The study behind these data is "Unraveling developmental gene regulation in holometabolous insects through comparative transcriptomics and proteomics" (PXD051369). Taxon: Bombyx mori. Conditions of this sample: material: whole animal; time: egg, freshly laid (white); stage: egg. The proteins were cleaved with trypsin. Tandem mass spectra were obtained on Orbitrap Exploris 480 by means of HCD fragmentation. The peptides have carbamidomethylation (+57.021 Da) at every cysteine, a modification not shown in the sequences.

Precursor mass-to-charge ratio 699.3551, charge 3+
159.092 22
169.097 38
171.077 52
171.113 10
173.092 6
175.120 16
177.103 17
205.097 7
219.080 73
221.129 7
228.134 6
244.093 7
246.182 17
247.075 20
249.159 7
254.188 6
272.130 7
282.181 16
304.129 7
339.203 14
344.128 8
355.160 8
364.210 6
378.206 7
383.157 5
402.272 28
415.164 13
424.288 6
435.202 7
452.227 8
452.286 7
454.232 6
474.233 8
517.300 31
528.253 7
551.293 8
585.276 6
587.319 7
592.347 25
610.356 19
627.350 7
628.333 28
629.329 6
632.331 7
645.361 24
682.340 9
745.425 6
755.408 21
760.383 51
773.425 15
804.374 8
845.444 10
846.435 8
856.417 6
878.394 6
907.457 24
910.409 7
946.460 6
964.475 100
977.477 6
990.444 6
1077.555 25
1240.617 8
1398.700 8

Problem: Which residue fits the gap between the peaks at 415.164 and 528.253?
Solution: Between the peaks lies a gap of 113.089, matching leucine or isoleucine (L/I), for which the residue mass is 113.084.

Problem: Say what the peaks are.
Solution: 169.097: int(PA), 171.113: int(IG), 177.103: int(GF-CO), 205.097: int(GF), 219.080: a2, 228.134: int(GLG), 244.093: int(DQ), 246.182: y2, 247.075: b2, 282.181: int(PAI), 339.203: int(PAIG), 344.128: b3, 378.206: int(TYL), 402.272: y4, 415.164: b4, 452.286: int(PAIGL), 454.232: y8^2, 474.233: y9-NH3^2, 517.300: y5, 528.253: b5, 585.276: b6, 628.333: y6-NH3, 645.361: y6, 760.383: y7, 856.417: b9, 907.457: y8, 946.460: y9-H2O, 964.475: y9, 1077.555: y10, 1240.617: y11, 1398.700: y13

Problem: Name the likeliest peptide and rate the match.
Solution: DMPAIGLGTYLGFDQN(+0.98)GVVK (confidence 90%)

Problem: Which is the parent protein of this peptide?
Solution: 3DE-3beta-reductase (101735876, A0A1B2G267), residues 33 to 52.

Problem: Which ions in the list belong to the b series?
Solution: b2, b3, b4, b5, b6 and b9.

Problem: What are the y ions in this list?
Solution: y2, y4, y5, y6, y7, y8, y9, y10, y11 and y13.

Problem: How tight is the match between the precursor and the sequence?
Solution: The expected m/z is 699.3505, making the error +6.6 ppm.